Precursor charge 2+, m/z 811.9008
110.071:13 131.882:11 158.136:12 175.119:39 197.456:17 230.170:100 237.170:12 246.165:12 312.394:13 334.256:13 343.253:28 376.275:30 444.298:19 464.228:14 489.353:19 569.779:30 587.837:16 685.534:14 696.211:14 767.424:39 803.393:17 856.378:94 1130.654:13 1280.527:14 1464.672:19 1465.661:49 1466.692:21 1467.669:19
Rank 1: (tmt)-LTAHDC(cam)PNYFR (0.99)
Molecular formula: C69[13C]4H108N19[15N]O20S | Monoisotopic mass: 1621.7874 Da | Share of listed intensity explained: 57% | Bonds covered: 6 of 10 | Source protein: Aldo-keto reductase family 7 member A2 (AKR7A2, A0A8V0ZF25) | Position in protein: 316-326 | Protein's organism: Gallus gallus | Neutral mass: 1621.787 Da | Residues the ladder does not order: A3-D5, P7-N8, Y9-F10
Identified fragments:
110.071: imm(H)
175.119: y1
230.170: whole tag
343.253: b1
444.298: b2
464.228: b6^2
569.779: b8^2
767.424: b5
803.393: p-NH3^2
856.378: y6
1280.527: y10

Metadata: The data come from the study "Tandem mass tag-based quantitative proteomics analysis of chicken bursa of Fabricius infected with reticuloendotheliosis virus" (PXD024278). In terms of species, the sample is from Gallus gallus. Conditions of this sample: strain: specific-pathogen-free chicken; material: bursa of Fabricius; fraction: 5. Digestion of the proteins employed trypsin. The measurements used Q Exactive Plus as the mass spectrometer and HCD for fragmentation.